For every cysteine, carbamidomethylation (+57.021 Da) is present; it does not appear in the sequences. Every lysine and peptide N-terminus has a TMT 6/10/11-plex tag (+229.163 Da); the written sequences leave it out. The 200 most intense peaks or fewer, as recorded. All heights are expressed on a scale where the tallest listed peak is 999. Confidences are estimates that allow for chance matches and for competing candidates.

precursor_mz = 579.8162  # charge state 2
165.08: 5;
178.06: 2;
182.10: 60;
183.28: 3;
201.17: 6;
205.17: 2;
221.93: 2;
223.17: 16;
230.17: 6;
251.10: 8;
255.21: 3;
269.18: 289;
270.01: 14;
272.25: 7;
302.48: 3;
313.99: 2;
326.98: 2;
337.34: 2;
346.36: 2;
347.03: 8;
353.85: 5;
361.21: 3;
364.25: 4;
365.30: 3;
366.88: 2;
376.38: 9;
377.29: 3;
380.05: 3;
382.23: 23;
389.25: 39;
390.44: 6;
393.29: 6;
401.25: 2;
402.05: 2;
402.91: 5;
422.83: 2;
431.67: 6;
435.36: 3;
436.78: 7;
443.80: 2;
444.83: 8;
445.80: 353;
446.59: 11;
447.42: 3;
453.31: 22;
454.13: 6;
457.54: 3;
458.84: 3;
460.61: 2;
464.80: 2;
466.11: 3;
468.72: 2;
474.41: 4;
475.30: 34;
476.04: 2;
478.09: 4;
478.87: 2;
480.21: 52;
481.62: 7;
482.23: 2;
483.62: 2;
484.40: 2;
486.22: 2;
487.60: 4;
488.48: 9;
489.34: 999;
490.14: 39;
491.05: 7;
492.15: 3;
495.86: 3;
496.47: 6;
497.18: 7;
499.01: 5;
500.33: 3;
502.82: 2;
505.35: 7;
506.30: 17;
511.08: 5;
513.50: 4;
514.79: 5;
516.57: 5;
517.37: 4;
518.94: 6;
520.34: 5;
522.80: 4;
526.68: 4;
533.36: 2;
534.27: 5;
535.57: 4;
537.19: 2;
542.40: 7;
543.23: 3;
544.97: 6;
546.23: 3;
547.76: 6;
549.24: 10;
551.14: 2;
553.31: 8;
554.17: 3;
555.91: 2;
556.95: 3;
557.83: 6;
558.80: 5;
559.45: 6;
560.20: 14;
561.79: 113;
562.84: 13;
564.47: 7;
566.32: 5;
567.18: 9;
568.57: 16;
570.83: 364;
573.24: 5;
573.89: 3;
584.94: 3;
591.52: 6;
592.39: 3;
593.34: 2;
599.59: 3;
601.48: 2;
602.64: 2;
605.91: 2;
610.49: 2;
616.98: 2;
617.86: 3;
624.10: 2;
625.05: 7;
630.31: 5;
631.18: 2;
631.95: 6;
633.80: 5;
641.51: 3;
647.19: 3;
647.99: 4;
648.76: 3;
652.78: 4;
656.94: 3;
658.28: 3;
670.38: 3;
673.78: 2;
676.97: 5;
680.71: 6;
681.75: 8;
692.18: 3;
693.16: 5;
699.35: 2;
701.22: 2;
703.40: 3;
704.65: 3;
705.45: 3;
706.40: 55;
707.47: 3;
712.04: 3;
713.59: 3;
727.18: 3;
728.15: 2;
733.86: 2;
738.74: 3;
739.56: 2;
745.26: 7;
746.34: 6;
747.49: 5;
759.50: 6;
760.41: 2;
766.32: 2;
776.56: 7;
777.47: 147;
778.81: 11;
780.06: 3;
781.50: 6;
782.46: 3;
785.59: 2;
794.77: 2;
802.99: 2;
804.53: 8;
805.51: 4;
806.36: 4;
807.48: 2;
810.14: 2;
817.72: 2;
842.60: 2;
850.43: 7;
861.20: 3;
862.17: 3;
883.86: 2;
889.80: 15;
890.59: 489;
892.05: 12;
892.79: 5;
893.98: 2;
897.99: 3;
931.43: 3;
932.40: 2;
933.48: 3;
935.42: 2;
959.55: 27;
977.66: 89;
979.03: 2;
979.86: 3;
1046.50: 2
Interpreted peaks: [(182.10, "y1+ +Y"), (269.18, "y2+ +S"), (382.23, "y3+ +L"), (453.31, "y4+ +A"), (706.40, "b4+"), (777.47, "b5+ +A"), (890.59, "b6+ +L"), (977.66, "b7+ +S"), (959.55, "b7-H2O+"), (570.83, "p-H2O++"), (454.13, "y4+ isotope"), (707.47, "b4+ isotope")]
ID: YLAEALSY
Assignment confidence: very strong, 99%
Could also be: none
Elemental formula: C52[13C]4H84N9[15N]O16
Monoisotopic mass: 1157.6171 Da
Error: +0.6 ppm
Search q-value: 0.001
Measured neutral mass: 1157.618 Da
Cleavage: one end was not made by the enzyme
Order taken from the database: Y1-E4

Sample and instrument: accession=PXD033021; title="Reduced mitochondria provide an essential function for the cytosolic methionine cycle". Source species: Paratrimastix pyriformis. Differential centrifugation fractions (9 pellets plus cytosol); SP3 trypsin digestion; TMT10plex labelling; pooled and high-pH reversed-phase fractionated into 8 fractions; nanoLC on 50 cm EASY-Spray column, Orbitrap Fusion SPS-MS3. Sample details: material: cells; tmt channels: differential centrifugation subcellular fractions (LOPIT). Proteolytic enzyme: trypsin. The mass spectrometer used was Orbitrap Fusion, with CID as the fragmentation method. Fragment tolerance: 0.5 m/z.